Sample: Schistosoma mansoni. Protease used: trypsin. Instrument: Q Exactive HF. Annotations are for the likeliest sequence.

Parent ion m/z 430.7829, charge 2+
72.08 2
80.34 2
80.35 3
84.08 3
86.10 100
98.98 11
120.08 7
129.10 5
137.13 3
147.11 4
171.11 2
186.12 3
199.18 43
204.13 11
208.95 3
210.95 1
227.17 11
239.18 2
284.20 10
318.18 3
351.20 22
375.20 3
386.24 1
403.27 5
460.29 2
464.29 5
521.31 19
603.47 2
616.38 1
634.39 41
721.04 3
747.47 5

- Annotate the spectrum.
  {"imm K-NH3": 84.08, "imm L/I": 86.10, "imm F": 120.08, "y1-H2O": 129.10, "y1": 147.11, "int(IG)": 171.11, "y2-H2O": 186.12, "a2": 199.18, "y2": 204.13, "b2": 227.17, "int(IIG)": 284.20, "int(GLF)": 318.18, "y3": 351.20, "int(GLFG)": 375.20, "y4": 464.29, "y5": 521.31, "y6": 634.39, "y7": 747.47}

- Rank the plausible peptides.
  IIIGLFGK
Est. probability: 99%
Not ruled out: none in contention

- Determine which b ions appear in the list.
  b2.

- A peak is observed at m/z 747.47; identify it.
  That peak, m/z 747.47, is y7: the last 7 residues (IIGLFGK), charge 1+.

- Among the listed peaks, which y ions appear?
  y1, y2, y3, y4, y5, y6 and y7.

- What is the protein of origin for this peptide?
  Peptidyl-prolyl cis-trans isomerase B (CYP, Q26551), residues 48 to 55; it is shared, with other genes numbering 1.